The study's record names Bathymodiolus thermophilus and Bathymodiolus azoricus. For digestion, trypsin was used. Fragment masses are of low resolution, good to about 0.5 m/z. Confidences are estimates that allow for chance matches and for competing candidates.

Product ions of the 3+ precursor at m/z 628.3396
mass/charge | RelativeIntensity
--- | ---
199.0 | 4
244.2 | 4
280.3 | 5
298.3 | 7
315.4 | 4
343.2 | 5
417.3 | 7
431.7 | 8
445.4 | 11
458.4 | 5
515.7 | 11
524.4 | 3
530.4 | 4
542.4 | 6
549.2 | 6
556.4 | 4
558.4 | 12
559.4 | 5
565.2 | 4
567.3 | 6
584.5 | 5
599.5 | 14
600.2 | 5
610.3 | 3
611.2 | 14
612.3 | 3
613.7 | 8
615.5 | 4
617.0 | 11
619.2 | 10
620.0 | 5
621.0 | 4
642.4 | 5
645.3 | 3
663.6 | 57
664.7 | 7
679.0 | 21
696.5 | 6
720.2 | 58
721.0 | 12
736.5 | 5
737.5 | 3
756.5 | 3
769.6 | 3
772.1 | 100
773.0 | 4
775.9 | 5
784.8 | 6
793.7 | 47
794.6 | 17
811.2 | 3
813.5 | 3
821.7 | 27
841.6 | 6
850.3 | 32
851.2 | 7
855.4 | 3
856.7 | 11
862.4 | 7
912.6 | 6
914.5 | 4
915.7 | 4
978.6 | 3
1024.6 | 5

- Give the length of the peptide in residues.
  Its length is 18 residues.

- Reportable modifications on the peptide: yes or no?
  No.

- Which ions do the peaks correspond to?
  298.3 (b3), 445.4 (b4), 524.4 (y4), 558.4 (b5), 559.4 (b5 isotope), 584.5 (y11²⁺), 599.5 (y17³⁺), 615.5 (b6), 663.6 (y13²⁺), 696.5 (y6), 720.2 (y14²⁺), 769.6 (b8-H2O), 793.7 (y15²⁺), 850.3 (y16²⁺), 912.6 (y8)

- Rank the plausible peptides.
  SPLFLGTAALSEGDVLHR, confident, 99%

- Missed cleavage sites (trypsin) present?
  None were missed.